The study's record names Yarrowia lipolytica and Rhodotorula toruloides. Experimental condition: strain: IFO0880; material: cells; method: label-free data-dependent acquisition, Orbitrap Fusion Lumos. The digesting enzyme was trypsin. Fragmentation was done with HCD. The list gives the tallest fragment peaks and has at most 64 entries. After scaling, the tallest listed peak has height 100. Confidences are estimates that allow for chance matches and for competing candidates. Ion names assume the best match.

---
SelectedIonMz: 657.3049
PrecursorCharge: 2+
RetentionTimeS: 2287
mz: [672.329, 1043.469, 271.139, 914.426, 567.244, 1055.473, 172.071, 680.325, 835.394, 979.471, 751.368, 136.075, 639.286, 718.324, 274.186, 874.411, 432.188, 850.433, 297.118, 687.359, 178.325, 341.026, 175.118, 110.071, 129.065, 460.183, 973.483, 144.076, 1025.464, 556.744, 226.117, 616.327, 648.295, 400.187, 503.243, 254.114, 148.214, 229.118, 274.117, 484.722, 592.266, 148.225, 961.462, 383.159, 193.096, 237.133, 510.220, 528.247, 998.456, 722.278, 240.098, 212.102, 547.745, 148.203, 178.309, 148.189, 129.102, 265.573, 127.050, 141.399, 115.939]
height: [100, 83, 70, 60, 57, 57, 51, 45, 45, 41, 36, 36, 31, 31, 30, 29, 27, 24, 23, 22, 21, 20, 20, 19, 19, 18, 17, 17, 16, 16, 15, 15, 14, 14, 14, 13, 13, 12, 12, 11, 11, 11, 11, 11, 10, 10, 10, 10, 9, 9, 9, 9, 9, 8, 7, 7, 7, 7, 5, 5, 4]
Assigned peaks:
ion	m/z
y4	510.220
y5	567.244
y6	680.325
y7	751.368
y8	914.426
y9	1043.469
b2	172.071
b3	271.139
b4	400.187
y1-H2O	129.102
y5-CH4SO	503.243
y6-CH4SO	616.327
y8-CH4SO	850.433
y9-CH4SO	979.471
y9-H2O	1025.464
b3-NH3	254.114
b4-NH3	383.159
a2	144.076
prec-H2O++	648.295
immonium Y	136.075
Top hit: NGVEYALGTM(+15.99)DK, probability 0.99
Calculated mass: 1312.5969 Da
Bonds covered: 7 of 11
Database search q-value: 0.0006
Residues the ladder does not order: N1-G2, T9-K12